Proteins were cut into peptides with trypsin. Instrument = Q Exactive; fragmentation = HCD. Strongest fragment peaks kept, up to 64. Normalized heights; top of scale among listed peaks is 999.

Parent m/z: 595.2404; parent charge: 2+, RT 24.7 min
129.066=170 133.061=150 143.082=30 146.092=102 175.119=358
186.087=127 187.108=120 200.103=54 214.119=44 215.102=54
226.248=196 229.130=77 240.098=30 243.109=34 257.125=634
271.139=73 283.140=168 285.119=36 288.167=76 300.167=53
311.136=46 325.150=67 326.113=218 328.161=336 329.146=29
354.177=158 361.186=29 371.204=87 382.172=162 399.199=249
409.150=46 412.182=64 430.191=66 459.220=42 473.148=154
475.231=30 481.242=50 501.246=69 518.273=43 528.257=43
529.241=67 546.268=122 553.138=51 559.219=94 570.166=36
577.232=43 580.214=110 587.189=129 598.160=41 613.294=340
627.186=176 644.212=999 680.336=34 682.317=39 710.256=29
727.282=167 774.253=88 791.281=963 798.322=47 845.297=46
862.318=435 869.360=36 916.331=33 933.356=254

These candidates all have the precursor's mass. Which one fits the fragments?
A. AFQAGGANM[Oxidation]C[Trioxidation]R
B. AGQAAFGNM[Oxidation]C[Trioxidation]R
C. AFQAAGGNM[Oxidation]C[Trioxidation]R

B.

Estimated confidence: fairly high
Fragment matches: 129.07 -> b2+, 143.08 -> internal AA, 175.12 -> y1+, 186.09 -> internal GQ, 200.10 -> internal QA, 229.13 -> a3+, 240.10 -> b3-NH3+, 257.13 -> b3+, 271.14 -> internal QAA, 300.17 -> a4+, 311.14 -> b4-NH3+, 326.11 -> y2+, 328.16 -> b4+, 371.20 -> a5+, 382.17 -> b5-NH3+, 399.20 -> b5+, 409.15 -> y3-CH4SO+, 473.15 -> y3+, 518.27 -> a6+, 528.26 -> b6-H2O+, 529.24 -> b6-NH3+, 546.27 -> b6+, 570.17 -> y4-NH3+, 580.21 -> y5-CH4SO+, 587.19 -> y4+, 627.19 -> y5-NH3+, 644.21 -> y5+, 727.28 -> y6-CH4SO+, 774.25 -> y6-NH3+, 791.28 -> y6+, 798.32 -> y7-CH4SO+, 845.30 -> y7-NH3+, 862.32 -> y7+, 869.36 -> y8-CH4SO+, 916.33 -> y8-NH3+, 933.36 -> y8+